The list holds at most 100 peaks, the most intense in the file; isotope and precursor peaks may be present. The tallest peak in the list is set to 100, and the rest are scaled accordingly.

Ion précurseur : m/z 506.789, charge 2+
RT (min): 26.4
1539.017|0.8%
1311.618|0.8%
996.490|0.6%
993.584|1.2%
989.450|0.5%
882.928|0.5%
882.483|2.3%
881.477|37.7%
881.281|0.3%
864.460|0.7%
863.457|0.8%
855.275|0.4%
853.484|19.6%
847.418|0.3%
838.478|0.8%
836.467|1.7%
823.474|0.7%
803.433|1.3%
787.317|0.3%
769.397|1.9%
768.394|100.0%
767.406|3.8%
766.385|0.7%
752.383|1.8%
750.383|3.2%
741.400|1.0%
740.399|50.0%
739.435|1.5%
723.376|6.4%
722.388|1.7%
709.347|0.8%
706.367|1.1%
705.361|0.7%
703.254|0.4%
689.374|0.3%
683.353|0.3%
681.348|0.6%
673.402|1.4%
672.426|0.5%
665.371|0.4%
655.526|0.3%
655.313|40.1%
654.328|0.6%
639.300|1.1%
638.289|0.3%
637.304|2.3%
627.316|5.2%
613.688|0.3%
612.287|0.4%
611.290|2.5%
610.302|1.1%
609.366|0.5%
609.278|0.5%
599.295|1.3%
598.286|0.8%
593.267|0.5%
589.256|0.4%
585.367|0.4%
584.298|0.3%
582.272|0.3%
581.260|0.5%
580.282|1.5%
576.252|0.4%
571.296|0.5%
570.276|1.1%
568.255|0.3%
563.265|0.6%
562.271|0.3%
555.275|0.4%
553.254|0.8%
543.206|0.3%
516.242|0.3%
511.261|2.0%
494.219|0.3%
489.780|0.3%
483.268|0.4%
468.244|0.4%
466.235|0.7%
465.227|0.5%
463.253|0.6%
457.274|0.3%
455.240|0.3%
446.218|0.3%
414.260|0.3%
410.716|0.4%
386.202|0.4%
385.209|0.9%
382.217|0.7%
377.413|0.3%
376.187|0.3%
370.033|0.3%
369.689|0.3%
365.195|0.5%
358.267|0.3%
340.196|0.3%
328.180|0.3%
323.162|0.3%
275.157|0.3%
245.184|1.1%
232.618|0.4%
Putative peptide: RPQESGILL
P(correct): 0.99
Mods: none | Molecular formula: C44H77N13O14 | Calculated mass: 1011.5713 Da | Source protein: Mitogen-activated protein kinase kinase kinase 8 (MAP3K8, P41279) | Residues: 102-110 | Organism: Homo sapiens | Measured neutral mass: 1011.563 Da | Order not fixed by the main ion series: R1-Q3
Matched peaks:
  245.184 y2
  358.267 y3
  382.217 b3
  511.261 b4
  598.286 b5
  655.313 b6
  768.394 b7
  881.477 b8
  580.282 b5-H2O
  581.260 b5-NH3
  637.304 b6-H2O
  638.289 b6-NH3
  750.383 b7-H2O
  376.187 b7-NH3 2+
  483.268 a4
  627.316 a6
  740.399 a7
  853.484 a8
  612.287 int(PQESGI)
  582.272 b5-NH3 iso1
  741.400 a7 iso1
  769.397 b7 iso1
  882.483 b8 iso1

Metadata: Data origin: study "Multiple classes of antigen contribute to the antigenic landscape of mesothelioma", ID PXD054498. The material is from Homo sapiens. The sample: material: pleural effusion cells; clinical group: epithelioid malignant pleural mesothelioma; extract: HLA class I peptides (W6/32 immunoprecipitation). The peptides were analyzed without enzymatic digestion. Instrument: Bruker Daltonics timsTOF series.